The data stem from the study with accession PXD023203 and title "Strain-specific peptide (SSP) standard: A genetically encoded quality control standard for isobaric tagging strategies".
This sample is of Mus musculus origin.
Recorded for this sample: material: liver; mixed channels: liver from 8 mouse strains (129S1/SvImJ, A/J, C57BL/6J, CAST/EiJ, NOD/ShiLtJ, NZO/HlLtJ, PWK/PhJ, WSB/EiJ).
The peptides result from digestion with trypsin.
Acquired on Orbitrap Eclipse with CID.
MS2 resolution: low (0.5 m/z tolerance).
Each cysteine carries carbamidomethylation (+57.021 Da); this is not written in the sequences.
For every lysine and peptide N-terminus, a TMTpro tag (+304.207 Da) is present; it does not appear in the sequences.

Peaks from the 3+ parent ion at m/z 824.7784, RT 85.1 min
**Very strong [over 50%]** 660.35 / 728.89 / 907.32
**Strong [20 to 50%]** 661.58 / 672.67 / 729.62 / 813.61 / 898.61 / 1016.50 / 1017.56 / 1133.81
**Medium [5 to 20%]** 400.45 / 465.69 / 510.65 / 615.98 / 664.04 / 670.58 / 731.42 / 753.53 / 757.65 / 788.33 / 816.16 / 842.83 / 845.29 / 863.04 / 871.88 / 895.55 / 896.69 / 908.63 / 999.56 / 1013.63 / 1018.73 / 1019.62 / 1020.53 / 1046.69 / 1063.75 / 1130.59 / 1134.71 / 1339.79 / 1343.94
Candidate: GQILTMANPIIGNGGAPDTTAR 90%
Monoisotopic mass: 2471.3127 Da; Cleavages seen: 11 of 21; Protein: Carbamoyl-phosphate synthase [ammonia], mitochondrial (Cps1, Q8C196); Neutral mass: 2471.313 Da
Peak labels: 615.98 (b9(2+)); 660.35 (y6); 670.58 (y14(2+)); 672.67 (b10(2+)); 728.89 (b11(2+)); 731.42 (y7); 757.65 (b12(2+)); 788.33 (y8); 842.83 (b14(2+)); 845.29 (y9); 871.88 (b15(2+)); 907.32 (b16(2+)); 1016.50 (y11); 1017.56 (y11 isotope); 1019.62 (b7); 1020.53 (b7 isotope); 1063.75 (b19(2+)); 1339.79 (y14); 1343.94 (b10)